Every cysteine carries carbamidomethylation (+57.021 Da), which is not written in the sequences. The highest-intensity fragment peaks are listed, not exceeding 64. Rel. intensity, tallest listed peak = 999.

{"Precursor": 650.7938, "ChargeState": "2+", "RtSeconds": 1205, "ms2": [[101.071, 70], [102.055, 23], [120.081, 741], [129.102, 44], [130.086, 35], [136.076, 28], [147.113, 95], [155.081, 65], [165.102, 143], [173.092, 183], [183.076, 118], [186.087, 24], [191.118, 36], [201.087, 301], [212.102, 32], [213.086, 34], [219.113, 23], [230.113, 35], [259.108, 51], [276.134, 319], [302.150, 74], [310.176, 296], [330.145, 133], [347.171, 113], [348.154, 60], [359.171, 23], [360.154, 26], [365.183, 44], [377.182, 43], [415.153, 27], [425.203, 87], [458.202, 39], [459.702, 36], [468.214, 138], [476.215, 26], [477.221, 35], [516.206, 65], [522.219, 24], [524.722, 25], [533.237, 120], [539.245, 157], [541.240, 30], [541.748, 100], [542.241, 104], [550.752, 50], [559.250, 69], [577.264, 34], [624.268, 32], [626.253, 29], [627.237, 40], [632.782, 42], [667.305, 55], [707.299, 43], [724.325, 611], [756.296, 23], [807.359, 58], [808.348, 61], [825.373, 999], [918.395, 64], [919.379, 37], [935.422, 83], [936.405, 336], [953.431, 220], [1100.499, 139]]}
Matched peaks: 825.373 -> y7; 120.081 -> imm. F; 724.325 -> y6; 936.405 -> y8-NH3; 276.134 -> internal FQ; 201.087 -> b2; 310.176 -> y2; 953.431 -> y8; 173.092 -> a2; 539.245 -> y4; 1100.499 -> y9; 468.214 -> y8-H2O(2+); 330.145 -> b3-H2O; 183.076 -> b2-H2O; 347.171 -> internal AFQ; 542.241 -> y9-NH3(2+); 541.748 -> y9-H2O(2+); 147.113 -> y1; 425.203 -> y3; 935.422 -> y8-H2O; 101.071 -> imm. Q; 559.250 -> b5-H2O; 808.348 -> y7-NH3; 348.154 -> b3; 807.359 -> y7-H2O; 667.305 -> y5; 550.752 -> y9(2+); 129.102 -> y1-H2O; 707.299 -> y6-NH3; 377.182 -> internal FQT; 458.202 -> b4-H2O; 191.118 -> internal AF-CO; 130.086 -> y1-NH3; 230.113 -> internal QT; 477.221 -> y8(2+); 577.264 -> b5; 212.102 -> internal QT-H2O; 136.076 -> imm. Y; 415.153 -> internal GQND; 476.215 -> b4; 522.219 -> y4-NH3; 186.087 -> internal GQ; 219.113 -> internal AF; 102.055 -> a1; 359.171 -> internal FQT-H2O
Ranking:
  EAFQTGQNDYK | 0.99
Formula: C56H81N15O21
Matched intensity: 86%
Precursor neutral mass: 1299.573 Da
Residues whose order the peaks leave open: E1-A2

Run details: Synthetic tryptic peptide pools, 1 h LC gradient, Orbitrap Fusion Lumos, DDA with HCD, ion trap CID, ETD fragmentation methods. Conditions of this sample: run type: standard; material: synthetic tryptic peptide pool. Note that fragmentation was by HCD. The peptides are synthetic standards.